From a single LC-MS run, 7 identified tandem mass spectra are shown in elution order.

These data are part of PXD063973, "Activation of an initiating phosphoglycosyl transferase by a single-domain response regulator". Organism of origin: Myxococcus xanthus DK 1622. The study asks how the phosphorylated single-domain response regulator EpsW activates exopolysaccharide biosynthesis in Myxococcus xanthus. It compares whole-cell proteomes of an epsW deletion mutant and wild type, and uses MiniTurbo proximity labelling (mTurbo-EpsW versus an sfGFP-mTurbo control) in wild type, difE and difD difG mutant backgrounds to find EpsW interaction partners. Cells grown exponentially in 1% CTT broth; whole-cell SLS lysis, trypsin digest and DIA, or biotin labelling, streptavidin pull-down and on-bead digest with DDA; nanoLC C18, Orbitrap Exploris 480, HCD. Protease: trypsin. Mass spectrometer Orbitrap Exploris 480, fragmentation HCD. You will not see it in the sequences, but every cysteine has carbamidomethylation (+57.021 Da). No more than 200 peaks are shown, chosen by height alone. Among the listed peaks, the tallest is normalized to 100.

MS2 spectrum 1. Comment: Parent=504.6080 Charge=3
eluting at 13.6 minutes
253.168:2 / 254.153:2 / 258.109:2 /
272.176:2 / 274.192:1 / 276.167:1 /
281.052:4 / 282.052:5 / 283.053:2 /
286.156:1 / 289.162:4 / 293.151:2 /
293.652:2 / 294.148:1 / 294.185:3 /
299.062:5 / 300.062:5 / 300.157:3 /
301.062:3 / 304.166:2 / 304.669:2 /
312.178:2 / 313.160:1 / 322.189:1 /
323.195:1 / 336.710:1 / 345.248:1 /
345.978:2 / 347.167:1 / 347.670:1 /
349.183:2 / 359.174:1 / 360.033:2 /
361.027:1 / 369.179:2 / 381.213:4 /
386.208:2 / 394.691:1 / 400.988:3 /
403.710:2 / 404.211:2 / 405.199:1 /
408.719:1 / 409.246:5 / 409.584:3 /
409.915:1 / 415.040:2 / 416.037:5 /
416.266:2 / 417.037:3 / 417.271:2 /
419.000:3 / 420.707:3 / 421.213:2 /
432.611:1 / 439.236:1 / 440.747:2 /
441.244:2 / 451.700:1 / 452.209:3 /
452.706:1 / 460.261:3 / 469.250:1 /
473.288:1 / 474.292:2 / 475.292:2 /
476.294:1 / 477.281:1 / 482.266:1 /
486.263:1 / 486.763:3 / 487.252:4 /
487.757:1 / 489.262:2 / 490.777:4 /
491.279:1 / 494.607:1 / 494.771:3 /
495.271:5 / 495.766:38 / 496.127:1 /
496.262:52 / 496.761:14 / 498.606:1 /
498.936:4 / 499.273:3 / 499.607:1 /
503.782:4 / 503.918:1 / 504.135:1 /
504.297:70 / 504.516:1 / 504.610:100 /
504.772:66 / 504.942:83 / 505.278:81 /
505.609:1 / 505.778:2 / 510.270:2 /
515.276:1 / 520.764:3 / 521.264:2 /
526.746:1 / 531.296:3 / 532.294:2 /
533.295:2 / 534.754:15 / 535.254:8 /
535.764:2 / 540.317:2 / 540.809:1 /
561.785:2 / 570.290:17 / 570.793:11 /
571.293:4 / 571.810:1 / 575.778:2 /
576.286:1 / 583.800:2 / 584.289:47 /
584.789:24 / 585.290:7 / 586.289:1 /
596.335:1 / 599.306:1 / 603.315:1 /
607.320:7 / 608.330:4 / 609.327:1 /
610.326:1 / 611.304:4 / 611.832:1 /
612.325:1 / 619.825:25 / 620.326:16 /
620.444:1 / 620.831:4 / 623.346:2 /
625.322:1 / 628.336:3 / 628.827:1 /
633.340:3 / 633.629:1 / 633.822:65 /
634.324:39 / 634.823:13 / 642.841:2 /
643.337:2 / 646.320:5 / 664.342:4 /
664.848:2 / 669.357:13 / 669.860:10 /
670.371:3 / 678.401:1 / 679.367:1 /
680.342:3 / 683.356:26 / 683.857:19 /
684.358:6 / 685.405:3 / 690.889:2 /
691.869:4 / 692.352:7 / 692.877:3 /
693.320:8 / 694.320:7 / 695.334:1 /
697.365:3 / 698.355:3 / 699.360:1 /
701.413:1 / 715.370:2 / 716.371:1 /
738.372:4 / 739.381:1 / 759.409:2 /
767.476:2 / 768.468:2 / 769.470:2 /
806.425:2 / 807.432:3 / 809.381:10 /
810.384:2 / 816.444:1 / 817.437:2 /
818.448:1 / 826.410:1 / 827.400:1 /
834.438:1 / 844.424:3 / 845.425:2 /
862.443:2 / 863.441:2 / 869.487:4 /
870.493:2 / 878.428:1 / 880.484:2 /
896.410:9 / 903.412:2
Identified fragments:
  504.61 precursor(3+)
  504.94 precursor(3+) 13C
  505.28 precursor(3+) 13C2
  633.82 b13(2+)
  584.29 b12(2+)
  634.32 b13(2+) 13C
  683.36 b14(2+)
  584.79 b12(2+) 13C
  683.86 b14(2+) 13C
  534.75 b11(2+)
  634.82 b13(2+) 13C2
  535.25 b11(2+) 13C
  585.29 b12(2+) 13C2
  684.36 b14(2+) 13C2
  498.94 precursor-NH3(3+)
  420.71 b9(2+)
  300.16 b6(2+)
  499.27 precursor-NH3(3+) 13C
  575.78 b12-NH3(2+)
  576.29 b12-NH3(2+) 13C
  498.61 precursor-H2O(3+)
  599.31 b6
  499.61 precursor-NH3(3+) 13C2
  505.61 precursor(3+) 13C3
  336.71 y6(2+)
  345.25 y3
Rank 1: GGGDRRPSGPMVVVK
Conf.: 85%
Mods: none
Theoretical neutral mass: 1510.8038 Da
Error: -1.1 ppm
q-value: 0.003
Measured neutral mass: 1510.802 Da

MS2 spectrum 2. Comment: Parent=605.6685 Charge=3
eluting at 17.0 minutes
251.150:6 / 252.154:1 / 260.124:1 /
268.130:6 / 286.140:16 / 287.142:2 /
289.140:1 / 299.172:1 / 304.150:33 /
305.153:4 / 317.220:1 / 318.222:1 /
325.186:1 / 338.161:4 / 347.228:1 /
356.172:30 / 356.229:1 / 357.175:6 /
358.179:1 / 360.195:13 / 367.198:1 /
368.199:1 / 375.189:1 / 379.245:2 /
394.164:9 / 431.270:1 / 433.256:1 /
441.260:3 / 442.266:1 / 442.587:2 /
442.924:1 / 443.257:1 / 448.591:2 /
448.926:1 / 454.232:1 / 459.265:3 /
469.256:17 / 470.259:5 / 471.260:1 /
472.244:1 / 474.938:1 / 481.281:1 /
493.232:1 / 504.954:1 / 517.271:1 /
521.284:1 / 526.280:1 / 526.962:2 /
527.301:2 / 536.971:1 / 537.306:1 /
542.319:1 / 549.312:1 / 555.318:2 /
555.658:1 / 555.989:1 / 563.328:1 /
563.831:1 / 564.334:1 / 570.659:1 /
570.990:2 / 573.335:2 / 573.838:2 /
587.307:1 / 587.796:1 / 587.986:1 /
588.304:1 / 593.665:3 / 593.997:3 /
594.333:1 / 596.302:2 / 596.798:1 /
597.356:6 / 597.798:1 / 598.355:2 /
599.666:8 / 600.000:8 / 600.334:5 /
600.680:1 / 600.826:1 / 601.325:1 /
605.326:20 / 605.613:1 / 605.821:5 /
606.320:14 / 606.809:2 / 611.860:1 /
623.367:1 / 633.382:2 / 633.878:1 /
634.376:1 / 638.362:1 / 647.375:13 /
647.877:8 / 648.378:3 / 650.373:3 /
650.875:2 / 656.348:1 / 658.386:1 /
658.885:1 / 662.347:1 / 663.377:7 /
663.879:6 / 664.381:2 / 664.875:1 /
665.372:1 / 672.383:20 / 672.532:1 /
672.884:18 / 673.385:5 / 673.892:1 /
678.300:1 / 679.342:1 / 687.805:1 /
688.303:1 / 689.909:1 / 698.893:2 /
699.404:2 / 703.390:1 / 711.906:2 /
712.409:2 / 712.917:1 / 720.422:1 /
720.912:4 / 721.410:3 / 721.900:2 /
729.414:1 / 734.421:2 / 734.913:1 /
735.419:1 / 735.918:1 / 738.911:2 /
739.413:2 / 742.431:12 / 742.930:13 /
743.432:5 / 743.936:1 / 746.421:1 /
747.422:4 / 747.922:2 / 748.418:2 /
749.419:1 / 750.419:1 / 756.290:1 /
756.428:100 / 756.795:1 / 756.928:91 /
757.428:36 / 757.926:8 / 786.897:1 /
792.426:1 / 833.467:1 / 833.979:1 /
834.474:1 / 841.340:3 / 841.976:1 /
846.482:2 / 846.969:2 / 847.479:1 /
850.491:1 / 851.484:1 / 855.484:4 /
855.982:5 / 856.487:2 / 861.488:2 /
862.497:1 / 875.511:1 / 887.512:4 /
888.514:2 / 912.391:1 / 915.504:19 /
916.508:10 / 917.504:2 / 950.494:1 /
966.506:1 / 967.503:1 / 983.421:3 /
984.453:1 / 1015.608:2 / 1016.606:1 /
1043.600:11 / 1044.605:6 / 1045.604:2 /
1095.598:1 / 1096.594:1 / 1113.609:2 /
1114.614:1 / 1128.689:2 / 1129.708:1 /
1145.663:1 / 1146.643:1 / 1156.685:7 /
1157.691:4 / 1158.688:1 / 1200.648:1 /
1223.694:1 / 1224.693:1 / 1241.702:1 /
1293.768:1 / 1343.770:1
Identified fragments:
  756.43 b14(2+)
  756.93 b14(2+) 13C
  757.43 b14(2+) 13C2
  304.15 y3
  356.17 b3
  672.38 b12(2+)
  672.88 b12(2+) 13C
  469.26 b4
  286.14 y3-H2O
  599.67 precursor-H2O(3+)
  757.93 b14(2+) 13C3
  600.00 precursor-H2O(3+) 13C
  663.38 b12-H2O(2+)
  597.36 b5
  663.88 b12-H2O(2+) 13C
  251.15 int. HL
  357.18 b3 13C
  673.39 b12(2+) 13C2
  600.33 precursor-H2O(3+) 13C2
  855.98 b16(2+) 13C
  470.26 b4 13C
  338.16 b3-H2O
  305.15 y3 13C
  855.48 b16(2+)
  720.91 b13(2+)
  747.42 b14-H2O(2+)
  721.41 b13(2+) 13C
  441.26 a4
  598.36 b5 13C
  856.49 b16(2+) 13C2
  846.48 b16-H2O(2+)
  379.25 int. HLK
  573.34 b10(2+)
  664.38 b12-H2O(2+) 13C2
  747.92 b14-H2O(2+) 13C
  748.42 b14-H2O(2+) 13C2
  573.84 b10(2+) 13C
  287.14 y3-H2O 13C
  846.97 b16-NH3(2+)
  711.91 b13-H2O(2+)
  721.90 y14-NH3(2+)
  712.41 b13-H2O(2+) 13C
  850.49 b7
  1145.66 b10
  367.20 int. PTPA
  472.24 y5
  833.47 b7-NH3
  600.83 y12-H2O(2+)
  673.89 b12(2+) 13C3
  1343.77 b12
  358.18 b3 13C2
  454.23 y5-H2O
  471.26 b4 13C2
  1200.65 y12-H2O
  834.47 b7-NH3 13C
  375.19 y4
  442.27 a4 13C
  601.33 y12-H2O(2+) 13C
  368.20 int. PTPA 13C
  252.15 int. HL 13C
Rank 1: AFHLKPRPPTPTPAPTS
Conf.: 99%
Mods: none
Theoretical neutral mass: 1813.9839 Da
Error: -0.1 ppm
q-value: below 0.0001
Measured neutral mass: 1813.984 Da

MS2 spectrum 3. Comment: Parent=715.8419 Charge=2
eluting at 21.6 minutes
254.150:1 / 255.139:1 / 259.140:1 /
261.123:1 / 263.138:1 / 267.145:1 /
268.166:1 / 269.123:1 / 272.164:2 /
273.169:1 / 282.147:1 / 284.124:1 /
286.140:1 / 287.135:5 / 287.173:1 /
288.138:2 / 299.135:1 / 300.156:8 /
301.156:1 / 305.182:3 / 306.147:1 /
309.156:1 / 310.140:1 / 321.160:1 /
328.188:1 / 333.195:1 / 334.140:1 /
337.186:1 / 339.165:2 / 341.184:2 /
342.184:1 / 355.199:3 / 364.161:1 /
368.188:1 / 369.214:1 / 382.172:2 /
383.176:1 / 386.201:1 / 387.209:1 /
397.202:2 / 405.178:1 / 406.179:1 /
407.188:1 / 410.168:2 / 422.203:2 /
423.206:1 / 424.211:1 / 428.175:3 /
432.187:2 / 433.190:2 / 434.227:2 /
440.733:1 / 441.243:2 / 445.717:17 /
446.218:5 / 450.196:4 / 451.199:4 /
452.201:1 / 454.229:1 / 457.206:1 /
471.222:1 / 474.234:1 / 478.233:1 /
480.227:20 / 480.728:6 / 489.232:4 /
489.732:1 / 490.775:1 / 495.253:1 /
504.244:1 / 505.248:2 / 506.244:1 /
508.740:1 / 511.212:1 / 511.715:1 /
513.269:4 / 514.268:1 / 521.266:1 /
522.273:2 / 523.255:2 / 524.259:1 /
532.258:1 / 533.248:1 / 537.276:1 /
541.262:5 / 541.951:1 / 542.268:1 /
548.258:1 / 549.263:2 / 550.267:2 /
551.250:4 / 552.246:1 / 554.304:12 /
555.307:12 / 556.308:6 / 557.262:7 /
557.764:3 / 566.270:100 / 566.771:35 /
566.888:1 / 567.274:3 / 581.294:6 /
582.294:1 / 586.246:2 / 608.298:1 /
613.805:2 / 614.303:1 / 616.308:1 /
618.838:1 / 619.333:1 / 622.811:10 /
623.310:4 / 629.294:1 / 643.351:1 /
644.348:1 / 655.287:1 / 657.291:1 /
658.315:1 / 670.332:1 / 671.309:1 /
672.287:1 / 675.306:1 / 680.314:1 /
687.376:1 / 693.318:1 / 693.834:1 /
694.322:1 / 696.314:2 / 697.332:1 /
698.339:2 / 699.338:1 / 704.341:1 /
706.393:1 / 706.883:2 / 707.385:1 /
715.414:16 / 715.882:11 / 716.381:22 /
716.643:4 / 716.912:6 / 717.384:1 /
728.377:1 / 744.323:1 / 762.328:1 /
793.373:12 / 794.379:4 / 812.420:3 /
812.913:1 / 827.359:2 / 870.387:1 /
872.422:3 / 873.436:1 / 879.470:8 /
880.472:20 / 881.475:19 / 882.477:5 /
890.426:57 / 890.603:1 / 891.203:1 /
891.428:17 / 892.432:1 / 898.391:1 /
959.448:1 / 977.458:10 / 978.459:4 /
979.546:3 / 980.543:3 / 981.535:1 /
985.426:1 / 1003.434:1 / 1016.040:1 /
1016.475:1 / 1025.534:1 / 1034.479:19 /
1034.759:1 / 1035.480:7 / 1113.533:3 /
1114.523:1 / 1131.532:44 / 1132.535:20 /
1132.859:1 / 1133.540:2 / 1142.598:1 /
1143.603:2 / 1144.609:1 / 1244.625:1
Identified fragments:
  566.27 y11(2+)
  890.43 y8
  1131.53 y11
  566.77 y11(2+) 13C
  480.23 y9-H2O(2+)
  1132.54 y11 13C
  1034.48 y10
  891.43 y8 13C
  445.72 y8(2+)
  793.37 y7
  977.46 y9
  622.81 y12(2+)
  300.16 b3
  1035.48 y10 13C
  557.26 y11-H2O(2+)
  480.73 y9-H2O(2+) 13C
  581.29 y5
  541.26 b6
  446.22 y8(2+) 13C
  513.27 a6
  623.31 y12(2+) 13C
  551.25 int. PGSPPD
  489.23 y9(2+)
  794.38 y7 13C
  978.46 y9 13C
  355.20 int. LPGS
  567.27 y11(2+) 13C2
  557.76 y11-H2O(2+) 13C
  305.18 y3
  872.42 y8-H2O
  613.81 y12-H2O(2+)
  523.26 b6-H2O
  696.31 y6
  434.23 y4
  272.16 a3
  339.17 int. PGSP
  1133.54 y11 13C2
  657.29 int. PPDFEA
  489.73 y9(2+) 13C
  582.29 y5 13C
  1016.48 y10-H2O
  542.27 b6 13C
  959.45 y9-H2O
  614.30 y12-H2O(2+) 13C
  268.17 int. LPG
  892.43 y8 13C2
  310.14 int. PPD
  457.21 int. PPDF
  1244.63 y12
  454.23 b5
  282.15 b3-H2O
  301.16 b3 13C
  508.74 y10-H2O(2+)
  524.26 b6-H2O 13C
  273.17 a3 13C
  514.27 a6 13C
  287.17 y3-H2O
Rank 1: GELPGSPPDFEASK
Conf.: 99%
Mods: none
Theoretical neutral mass: 1429.6725 Da
Error: -2.3 ppm
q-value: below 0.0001
Measured neutral mass: 1429.669 Da
Probably mixed in: SGAAYVPLDPGQPR, 2+, precursor 714.37. Ions: b4 287.14, b5 450.20, b6 549.26, y5 554.30, y8 879.47

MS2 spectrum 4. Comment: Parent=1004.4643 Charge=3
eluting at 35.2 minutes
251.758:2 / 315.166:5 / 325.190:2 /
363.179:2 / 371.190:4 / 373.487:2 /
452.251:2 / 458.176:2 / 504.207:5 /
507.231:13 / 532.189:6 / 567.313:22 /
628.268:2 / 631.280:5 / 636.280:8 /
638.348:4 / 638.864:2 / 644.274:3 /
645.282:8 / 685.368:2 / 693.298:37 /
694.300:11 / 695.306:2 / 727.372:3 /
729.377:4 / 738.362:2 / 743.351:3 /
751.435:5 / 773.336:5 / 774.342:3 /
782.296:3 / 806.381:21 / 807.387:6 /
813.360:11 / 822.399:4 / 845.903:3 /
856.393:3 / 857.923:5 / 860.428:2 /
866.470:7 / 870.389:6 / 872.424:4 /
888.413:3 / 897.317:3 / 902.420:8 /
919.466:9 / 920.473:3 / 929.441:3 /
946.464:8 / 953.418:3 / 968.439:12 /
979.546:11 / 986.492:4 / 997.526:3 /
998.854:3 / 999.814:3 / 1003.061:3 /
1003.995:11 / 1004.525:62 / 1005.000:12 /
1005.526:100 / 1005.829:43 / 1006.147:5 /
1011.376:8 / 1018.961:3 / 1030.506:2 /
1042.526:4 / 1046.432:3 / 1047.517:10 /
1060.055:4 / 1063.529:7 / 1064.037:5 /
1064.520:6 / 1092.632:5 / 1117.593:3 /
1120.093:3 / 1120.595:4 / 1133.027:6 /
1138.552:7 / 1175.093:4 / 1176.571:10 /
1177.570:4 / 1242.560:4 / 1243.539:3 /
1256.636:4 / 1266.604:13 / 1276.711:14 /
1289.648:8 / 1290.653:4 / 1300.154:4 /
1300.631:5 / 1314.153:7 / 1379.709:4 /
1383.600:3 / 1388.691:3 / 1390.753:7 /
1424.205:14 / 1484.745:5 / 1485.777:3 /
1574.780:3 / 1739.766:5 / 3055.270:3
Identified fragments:
  693.30 y7
  806.38 y8
  507.23 y5
  694.30 y7 13C
  1176.57 y11
  1047.52 y10
  919.47 y9
  645.28 b6
  636.28 y6
  1289.65 y12
  807.39 y8 13C
  532.19 b5
  773.34 b7
  371.19 int. ELQ
  1290.65 y12 13C
  1242.56 b12-H2O
  1177.57 y11 13C
  1046.43 b10
  774.34 b7 13C
  1243.54 b12-NH3
  920.47 y9 13C
  1030.51 y10-NH3
  695.31 y7 13C2
  363.18 y3
Rank 1: ASDEELQEGSTLGNYQLEQLLGEGSMGR
Conf.: 90%
Mods: none
Theoretical neutral mass: 3010.3826 Da
Error: -3.8 ppm
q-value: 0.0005
Measured neutral mass: 3010.371 Da

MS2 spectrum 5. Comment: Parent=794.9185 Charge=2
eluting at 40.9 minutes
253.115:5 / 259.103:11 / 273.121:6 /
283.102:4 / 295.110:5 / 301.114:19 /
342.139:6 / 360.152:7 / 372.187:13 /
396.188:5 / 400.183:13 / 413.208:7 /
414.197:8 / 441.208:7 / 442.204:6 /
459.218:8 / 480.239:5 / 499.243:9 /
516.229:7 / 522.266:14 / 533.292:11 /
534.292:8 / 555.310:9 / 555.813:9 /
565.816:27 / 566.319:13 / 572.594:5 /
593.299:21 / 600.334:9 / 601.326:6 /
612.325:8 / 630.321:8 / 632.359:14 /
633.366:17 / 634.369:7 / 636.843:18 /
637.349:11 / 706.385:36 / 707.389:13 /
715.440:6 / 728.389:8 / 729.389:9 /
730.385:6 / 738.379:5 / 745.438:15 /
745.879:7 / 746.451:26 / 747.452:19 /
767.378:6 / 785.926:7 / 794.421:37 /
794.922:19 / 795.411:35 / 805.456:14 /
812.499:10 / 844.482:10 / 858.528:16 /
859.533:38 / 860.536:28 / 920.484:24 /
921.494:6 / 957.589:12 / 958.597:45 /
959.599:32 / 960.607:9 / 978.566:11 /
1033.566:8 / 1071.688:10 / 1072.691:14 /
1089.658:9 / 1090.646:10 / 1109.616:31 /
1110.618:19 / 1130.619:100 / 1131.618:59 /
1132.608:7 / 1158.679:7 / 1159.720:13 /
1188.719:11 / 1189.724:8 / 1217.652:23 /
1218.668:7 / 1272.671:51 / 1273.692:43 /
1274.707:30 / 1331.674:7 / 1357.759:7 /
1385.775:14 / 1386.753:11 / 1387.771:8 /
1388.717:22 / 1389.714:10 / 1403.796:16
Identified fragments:
  1130.62 y10
  1131.62 y10 13C
  706.39 y6
  565.82 y10(2+)
  920.48 y8
  1217.65 y11
  1388.72 y13
  593.30 y5
  794.92 precursor(2+)
  522.27 y4
  805.46 y7
  566.32 y10(2+) 13C
  707.39 y6 13C
  372.19 b4
  259.10 int. GNS
  1389.71 y13 13C
  459.22 b5
  1033.57 y9
  360.15 int. TGNS
  441.21 b5-H2O
  273.12 int. TGN
  921.49 y8 13C
Rank 1: VTGNSPLDVLAEAFR
Conf.: 99%
Mods: none
Theoretical neutral mass: 1587.8257 Da
Error: -2.0 ppm
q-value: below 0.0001
Measured neutral mass: 1587.822 Da
Probably mixed in: LAEDSLVILVSEAVK, 2+, precursor 793.46. Ions: b5 516.23, y5 533.29, y6 632.36, y8 858.53

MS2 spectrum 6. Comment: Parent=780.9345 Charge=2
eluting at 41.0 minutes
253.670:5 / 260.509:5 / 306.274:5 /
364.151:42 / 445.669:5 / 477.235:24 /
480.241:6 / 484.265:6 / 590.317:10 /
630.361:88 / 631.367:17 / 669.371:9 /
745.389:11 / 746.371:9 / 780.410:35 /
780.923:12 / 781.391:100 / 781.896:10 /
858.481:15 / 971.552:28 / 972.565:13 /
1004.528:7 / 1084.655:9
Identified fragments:
  630.36 y6
  364.15 b3
  971.55 y9
  477.24 b4
  631.37 y6 13C
  858.48 y8
  745.39 y7
  590.32 b5
  1084.66 y10
Rank 1: TFDLIILDPPAFAK
Conf.: 90%
Mods: none
Theoretical neutral mass: 1559.8599 Da
Error: -3.5 ppm
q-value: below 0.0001
Measured neutral mass: 1559.854 Da

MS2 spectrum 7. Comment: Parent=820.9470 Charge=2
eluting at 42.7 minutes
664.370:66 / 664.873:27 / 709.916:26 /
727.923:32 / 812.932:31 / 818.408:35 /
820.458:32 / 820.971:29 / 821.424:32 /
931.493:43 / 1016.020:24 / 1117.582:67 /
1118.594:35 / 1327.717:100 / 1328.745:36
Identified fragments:
  664.37 y12(2+)
  931.49 y8
  818.41 y7
  664.87 y12(2+) 13C
Rank 1: EALPLSVLADVAEWK
Conf.: 90%
Mods: none
Theoretical neutral mass: 1639.8821 Da
Error: -1.6 ppm
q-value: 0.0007
Measured neutral mass: 1639.879 Da